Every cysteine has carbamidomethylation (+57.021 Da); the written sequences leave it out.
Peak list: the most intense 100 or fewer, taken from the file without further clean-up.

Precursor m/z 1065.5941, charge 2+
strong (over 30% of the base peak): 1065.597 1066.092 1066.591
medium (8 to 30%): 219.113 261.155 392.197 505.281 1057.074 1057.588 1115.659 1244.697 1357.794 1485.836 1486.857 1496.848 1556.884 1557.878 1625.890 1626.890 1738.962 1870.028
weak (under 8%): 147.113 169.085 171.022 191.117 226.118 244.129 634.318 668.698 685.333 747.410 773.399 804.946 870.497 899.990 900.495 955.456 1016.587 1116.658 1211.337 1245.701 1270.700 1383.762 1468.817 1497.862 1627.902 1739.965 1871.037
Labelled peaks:
1556.884,y(13)
1625.890,b(14)
1357.794,y(11)
505.281,y(4)
261.155,y(2)
1626.890,b(14) M+1
392.197,y(3)
1244.697,y(10)
1485.836,y(12)
1557.878,y(13) M+1
1057.074,precursor-NH3(2+)
219.113,b(2)
1870.028,b(16)
1738.962,b(15)
1496.848,b(13)
1115.659,y(9)
1871.037,b(16) M+1
899.990,y(15)(2+)
1497.862,b(13) M+1
1116.658,y(9) M+1
634.318,y(5)
1383.762,b(12)
1739.965,b(15) M+1
1627.902,b(14) M+2
1016.587,y(8)
1468.817,y(12)-NH3
900.495,y(15)(2+) M+1
1270.700,b(11)
1245.701,y(10) M+1
747.410,y(6)
773.399,b(7)
804.946,b(14)-NH3(2+)
191.117,a(2)
244.129,y(2)-NH3
147.113,y(1)
Proposed sequence: AFLNQAQIEVRLLELMNK
ID confidence: very strong, 99%
PTMs: none; Calculated mass: 2129.1667 Da; Error: +3.3 ppm; Matched intensity: 49%; Backbone bonds with an ion: 15 of 17; Species: Homo sapiens; Neutral mass: 2129.174 Da; Residues whose order the peaks leave open: A1-F2, N4-Q5

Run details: Sample species: Homo sapiens. Experimental condition: strain: U2OS; treatment: hydroxyurea; time: 2 h; extract: His10-SUMO-2 conjugate purification (denaturing). The enzyme used for digestion was trypsin. Fragmentation | HCD.